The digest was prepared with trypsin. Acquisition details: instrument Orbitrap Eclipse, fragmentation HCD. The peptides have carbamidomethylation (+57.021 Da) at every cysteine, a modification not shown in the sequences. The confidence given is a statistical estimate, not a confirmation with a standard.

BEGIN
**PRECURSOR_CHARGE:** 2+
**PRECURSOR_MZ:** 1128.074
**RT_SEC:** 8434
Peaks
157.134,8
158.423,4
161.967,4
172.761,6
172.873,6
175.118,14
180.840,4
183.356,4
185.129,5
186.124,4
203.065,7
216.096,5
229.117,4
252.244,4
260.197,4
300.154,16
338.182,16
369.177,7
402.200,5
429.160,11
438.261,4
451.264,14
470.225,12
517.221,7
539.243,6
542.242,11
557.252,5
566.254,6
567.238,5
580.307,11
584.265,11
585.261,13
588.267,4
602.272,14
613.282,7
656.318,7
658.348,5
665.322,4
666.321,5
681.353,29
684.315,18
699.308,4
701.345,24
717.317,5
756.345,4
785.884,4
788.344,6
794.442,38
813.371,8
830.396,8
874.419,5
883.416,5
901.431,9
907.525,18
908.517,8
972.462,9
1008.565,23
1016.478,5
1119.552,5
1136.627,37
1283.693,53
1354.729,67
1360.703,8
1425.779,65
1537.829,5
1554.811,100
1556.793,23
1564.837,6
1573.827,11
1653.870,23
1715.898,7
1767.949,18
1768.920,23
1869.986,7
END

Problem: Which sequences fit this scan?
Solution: ALDSTNVEAAFQTILTEIYR
Confidence in the match: secure, 99%

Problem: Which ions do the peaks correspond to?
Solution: 175.118 is y1, 338.182 is y2, 451.264 is y3, 580.307 is y4, 681.353 is y5, 794.442 is y6, 907.525 is y7, 1008.565 is y8, 1136.627 is y9, 1283.693 is y10, 1354.729 is y11, 1425.779 is y12, 1554.811 is y13, 1653.870 is y14, 1767.949 is y15, 185.129 is b2, 300.154 is b3, 602.272 is b6, 701.345 is b7, 830.396 is b8, 901.431 is b9, 972.462 is b10, 1119.552 is b11, 369.177 is b4-H2O, 470.225 is b5-H2O, 584.265 is b6-H2O, 585.261 is b6-NH3, 684.315 is b7-NH3, 813.371 is b8-NH3, 883.416 is b9-H2O, 1556.793 is b15-H2O, 157.134 is a2, 203.065 is internal-DS, 216.096 is internal-TN, 229.117 is internal-LD, 402.200 is internal-STNV

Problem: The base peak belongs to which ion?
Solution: The peak at m/z 1554.811 is the ion y13, which here means the last 13 residues (EAAFQTILTEIYR), charge 1+.

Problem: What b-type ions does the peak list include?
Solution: b2, b3, b6, b7, b8, b9, b10 and b11.